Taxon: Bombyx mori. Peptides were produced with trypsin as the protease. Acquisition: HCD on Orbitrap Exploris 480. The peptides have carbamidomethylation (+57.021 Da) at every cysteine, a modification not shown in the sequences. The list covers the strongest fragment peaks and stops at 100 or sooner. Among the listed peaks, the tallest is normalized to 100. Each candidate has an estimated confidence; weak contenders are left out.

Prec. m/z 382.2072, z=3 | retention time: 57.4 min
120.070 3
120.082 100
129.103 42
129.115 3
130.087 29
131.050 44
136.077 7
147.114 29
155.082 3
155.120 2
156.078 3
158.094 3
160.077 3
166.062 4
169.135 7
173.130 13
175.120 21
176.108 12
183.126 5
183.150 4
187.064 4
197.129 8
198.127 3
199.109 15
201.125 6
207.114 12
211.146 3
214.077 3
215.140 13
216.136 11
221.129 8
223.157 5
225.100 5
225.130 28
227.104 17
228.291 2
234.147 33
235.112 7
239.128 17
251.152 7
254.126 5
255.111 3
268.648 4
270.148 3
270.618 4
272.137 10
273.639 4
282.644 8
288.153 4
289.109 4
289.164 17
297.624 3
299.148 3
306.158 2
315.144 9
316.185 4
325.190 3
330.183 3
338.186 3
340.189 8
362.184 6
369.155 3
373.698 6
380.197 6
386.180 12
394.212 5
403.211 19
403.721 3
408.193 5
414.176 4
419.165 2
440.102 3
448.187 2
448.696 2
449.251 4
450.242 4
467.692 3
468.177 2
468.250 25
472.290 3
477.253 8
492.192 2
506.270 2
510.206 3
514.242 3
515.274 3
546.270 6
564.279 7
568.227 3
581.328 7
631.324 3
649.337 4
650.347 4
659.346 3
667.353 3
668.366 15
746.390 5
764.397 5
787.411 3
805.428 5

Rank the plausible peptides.
PEIHSLSFSK (prob. 99%)

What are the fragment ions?
Imm-F = 120.082, y1-H2O = 129.103, y1-NH3 = 130.087, y1 = 147.114, int SL-CO = 173.130, a2 = 199.109, int SL = 201.125, int SF-CO = 207.114, y2-H2O = 216.136, int IH-CO = 223.157, int HS = 225.100, b2 = 227.104, y2 = 234.147, int SF = 235.112, b4++ = 239.128, int IH = 251.152, b5-H2O++ = 273.639, b5++ = 282.644, b6-H2O++ = 330.183, int IHS = 338.186, b3 = 340.189, int EIH-H2O = 362.184, b7-H2O++ = 373.698, int EIH = 380.197, y7-H2O++ = 394.212, a4 = 449.251, y4-H2O = 450.242, y4 = 468.250, b4 = 477.253, y9-H2O++ = 515.274, b5-H2O = 546.270, b5 = 564.279, y5 = 581.328, y6-H2O = 650.347, y6 = 668.366, b7-H2O = 746.390, b7 = 764.397, y7-H2O = 787.411, y7 = 805.428

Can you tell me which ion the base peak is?
The m/z 120.082 peak is Imm-F, meaning the immonium ion of phenylalanine.

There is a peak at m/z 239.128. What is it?
The identity of the m/z 239.128 peak is b4++: the first 4 residues (PEIH), charge 2+.